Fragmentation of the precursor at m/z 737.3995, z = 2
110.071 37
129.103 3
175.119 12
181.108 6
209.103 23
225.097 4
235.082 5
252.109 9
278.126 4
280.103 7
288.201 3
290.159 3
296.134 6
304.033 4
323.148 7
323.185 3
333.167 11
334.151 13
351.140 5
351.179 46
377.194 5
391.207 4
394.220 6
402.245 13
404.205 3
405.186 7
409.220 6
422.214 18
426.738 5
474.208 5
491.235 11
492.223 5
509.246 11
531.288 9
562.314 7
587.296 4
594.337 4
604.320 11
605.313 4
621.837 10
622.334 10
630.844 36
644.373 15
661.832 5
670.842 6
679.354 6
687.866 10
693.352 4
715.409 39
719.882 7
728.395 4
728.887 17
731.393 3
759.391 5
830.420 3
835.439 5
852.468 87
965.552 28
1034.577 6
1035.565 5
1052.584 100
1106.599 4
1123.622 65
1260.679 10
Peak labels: y1 +R at 175.119, y2 +L at 288.201, y3 +N at 402.245, y4 +E at 531.288, y5 +L at 644.373, y6 +A at 715.409, y7 +H at 852.468, y7++ at 426.738, y8 +I at 965.552, y9 +S at 1052.584, y10 +A at 1123.622, y10++ at 562.314, y11 +H at 1260.679, y11++ at 630.844, y12++ +N at 687.866, b3 +VNH at 351.179, b4 +A at 422.214, b5 +S at 509.246, b6 +I at 622.334, b7 +H at 759.391, b8 +A at 830.420, y7-NH3 at 835.439, y9-H2O at 1034.577, y9-NH3 at 1035.565, y10-NH3 at 1106.599, y11-H2O++ at 621.837, y12-NH3++ at 679.354, b3-H2O at 333.167, b3-NH3 at 334.151, b4-H2O at 404.205, b4-NH3 at 405.186, b5-H2O at 491.235, b5-NH3 at 492.223, b6-H2O at 604.320, a3 at 323.185, a4 at 394.220, a6 at 594.337, a7 at 731.393, p-H2O++ at 728.395, p-NH3++ at 728.887, int(HA-CO) at 181.108, int(HA) at 209.103, int(NH) at 252.109, int(HAS-H2O) at 278.126, int(HAS) at 296.134, int(NHA) at 323.148, int(HASI) at 409.220, Imm-H at 110.071
Putative IDs:
  VNHASIHALENLR (0.99)
Mods: none
Monoisotopic mass: 1472.7848 Da
Bonds covered: 12 of 12
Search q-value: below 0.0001
Protein: Flavin-dependent thymidylate synthase (thyX, A0AAI8MPN2)
Position in protein: 129-141
Species: Helicobacter cinaedi
Neutral mass: 1472.784 Da

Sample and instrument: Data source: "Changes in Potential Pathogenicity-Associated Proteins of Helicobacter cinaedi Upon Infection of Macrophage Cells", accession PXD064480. organism=Helicobacter cinaedi CCUG 18818 = ATCC BAA-847. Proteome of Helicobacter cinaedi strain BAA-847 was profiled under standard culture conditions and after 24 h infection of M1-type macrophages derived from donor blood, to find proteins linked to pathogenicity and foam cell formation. Conditions of this sample: strain: ATCC BAA-847. The digestion used trypsin. The measurements were made on Q Exactive HF.